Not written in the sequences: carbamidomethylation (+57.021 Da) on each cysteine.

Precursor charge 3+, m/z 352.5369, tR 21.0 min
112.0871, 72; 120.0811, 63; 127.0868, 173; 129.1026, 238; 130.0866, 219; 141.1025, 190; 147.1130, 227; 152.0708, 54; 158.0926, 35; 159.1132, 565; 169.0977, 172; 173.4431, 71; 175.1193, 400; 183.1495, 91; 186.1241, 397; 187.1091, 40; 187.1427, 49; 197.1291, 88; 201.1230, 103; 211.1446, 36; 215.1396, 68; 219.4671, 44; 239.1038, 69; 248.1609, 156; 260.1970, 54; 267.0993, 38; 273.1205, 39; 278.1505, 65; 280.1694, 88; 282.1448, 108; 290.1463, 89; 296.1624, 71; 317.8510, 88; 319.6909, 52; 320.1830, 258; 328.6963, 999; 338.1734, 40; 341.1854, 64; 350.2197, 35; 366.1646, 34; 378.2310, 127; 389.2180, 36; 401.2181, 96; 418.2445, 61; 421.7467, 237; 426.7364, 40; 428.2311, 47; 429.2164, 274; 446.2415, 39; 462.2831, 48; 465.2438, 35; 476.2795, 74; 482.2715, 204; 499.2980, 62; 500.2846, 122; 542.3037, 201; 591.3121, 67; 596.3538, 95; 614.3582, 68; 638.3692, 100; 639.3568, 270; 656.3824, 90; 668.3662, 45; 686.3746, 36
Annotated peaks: 112.0871 -> R-17 immonium; 158.0926 -> y1-17; 159.1132 -> internal VS-28; 169.0977 -> internal VS-18; 175.1193 -> y1; 183.1495 -> internal PL-28; 186.1241 -> a2; 187.1091 -> internal VS; 197.1291 -> internal VP; 211.1446 -> internal PL; 273.1205 -> y2-17; 280.1694 -> y4^2+; 290.1463 -> y2; 319.6909 -> y5-18^2+; 320.1830 -> y5-17^2+; 328.6963 -> y5^2+; 378.2310 -> y6^2+; 421.7467 -> y7^2+; 429.2164 -> y3-17; 482.2715 -> internal PLRD; 542.3037 -> y4-17; 638.3692 -> y5-18; 639.3568 -> y5-17; 656.3824 -> y5
Best hit: NVSVPLRDR
Estimated probability: 99%
Modifications: none
Calculated monoisotopic mass: 1054.5883 Da
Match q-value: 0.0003
Order taken from the database: N1-V2, L6-R7

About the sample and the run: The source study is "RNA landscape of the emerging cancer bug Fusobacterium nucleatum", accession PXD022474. Source organism: Fusobacterium nucleatum subsp. nucleatum ATCC 23726. Sample conditions: strain: ATCC 23726. The sample was digested using trypsin. The instrument in this experiment was Orbitrap Fusion; ions were fragmented by HCD.